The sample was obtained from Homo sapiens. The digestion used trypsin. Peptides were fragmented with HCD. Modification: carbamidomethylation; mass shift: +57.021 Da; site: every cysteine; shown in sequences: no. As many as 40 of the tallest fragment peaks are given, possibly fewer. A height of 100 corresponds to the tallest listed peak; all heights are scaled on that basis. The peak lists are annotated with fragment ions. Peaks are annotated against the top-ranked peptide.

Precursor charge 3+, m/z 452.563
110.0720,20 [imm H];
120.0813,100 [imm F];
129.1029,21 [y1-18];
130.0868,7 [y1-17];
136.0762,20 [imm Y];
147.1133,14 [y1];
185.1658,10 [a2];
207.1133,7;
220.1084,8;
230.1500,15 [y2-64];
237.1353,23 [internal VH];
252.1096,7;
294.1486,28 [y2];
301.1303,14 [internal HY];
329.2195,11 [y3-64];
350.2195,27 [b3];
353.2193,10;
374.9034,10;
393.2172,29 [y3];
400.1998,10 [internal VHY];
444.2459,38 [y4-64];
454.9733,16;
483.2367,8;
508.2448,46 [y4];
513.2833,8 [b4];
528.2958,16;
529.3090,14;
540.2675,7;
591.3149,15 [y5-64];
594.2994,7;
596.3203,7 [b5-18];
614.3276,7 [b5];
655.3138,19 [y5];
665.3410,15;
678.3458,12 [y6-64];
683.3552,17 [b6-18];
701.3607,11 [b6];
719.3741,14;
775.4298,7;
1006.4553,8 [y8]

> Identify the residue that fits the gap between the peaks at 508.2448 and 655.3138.
That is a gap of 147.0690, so it matches phenylalanine (F) (residue mass 147.0684).

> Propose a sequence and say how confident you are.
IVHYTSFDVM[+15.9949]K
Reliability: 0.99
Competing matches: n/a

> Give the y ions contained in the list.
y1, y2, y3, y4, y5 and y8.

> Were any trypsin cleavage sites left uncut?
There are none.